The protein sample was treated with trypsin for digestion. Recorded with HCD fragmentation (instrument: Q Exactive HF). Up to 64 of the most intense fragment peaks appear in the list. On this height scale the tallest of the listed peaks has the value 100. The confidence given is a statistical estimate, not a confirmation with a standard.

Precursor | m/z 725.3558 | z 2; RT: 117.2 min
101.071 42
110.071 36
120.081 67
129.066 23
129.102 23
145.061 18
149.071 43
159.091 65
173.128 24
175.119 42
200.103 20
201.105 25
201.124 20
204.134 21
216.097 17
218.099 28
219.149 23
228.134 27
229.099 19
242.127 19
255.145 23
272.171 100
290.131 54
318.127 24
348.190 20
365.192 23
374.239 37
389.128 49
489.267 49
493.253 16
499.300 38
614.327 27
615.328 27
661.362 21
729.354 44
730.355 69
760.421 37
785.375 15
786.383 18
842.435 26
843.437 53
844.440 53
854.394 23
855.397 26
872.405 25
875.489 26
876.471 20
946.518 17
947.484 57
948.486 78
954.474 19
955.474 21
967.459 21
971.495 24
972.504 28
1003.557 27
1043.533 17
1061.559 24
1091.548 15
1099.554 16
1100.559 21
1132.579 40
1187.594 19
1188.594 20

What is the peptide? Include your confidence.
WMADSVGTLN(deam)GLGK
Confidence: confident, 99%

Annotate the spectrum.
129.102 is y1-18, 159.091 is immonium W, 204.134 is y2, 290.131 is a2, 318.127 is b2, 374.239 is y4, 489.267 is y5, 760.421 is y8, 946.518 is y10, 1043.533 is y11-18, 1061.559 is y11, 1132.579 is y12

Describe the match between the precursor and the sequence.
The error is +0.1 ppm, given a calculated m/z of 725.3558.

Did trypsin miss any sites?
None.